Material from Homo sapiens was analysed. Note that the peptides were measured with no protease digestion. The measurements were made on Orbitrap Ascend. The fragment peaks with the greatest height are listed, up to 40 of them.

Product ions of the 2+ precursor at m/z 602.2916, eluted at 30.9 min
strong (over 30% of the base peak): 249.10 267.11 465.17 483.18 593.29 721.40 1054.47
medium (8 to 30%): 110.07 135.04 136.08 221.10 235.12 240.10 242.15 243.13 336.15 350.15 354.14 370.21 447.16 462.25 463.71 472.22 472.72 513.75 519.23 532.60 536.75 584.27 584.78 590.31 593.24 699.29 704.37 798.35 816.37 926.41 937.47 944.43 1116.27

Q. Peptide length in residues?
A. A total of 10 residues.

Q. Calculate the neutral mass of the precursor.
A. Subtract 1.00728 from the m/z and multiply the result by 2: 1202.569 Da.

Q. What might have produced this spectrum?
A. EHTDPHVQQI (confidence 99%)

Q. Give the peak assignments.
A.
ion	m/z
Imm-H	110.07
int PH	235.12
y2-H2O+	242.15
y2-NH3+	243.13
b2-H2O+	249.10
b2+	267.11
b3-H2O+	350.15
int HTD	354.14
y3-H2O+	370.21
int PHVQ	462.25
b8-H2O++	463.71
b4-H2O+	465.17
b8++	472.72
b4+	483.18
b9++	536.75
int PHVQQ	590.31
prec-H2O++	593.29
b6-H2O+	699.29
y6-NH3+	704.37
y6+	721.40
b7-H2O+	798.35
b7+	816.37
b8-H2O+	926.41
y8+	937.47
b8+	944.43
b9-H2O+	1054.47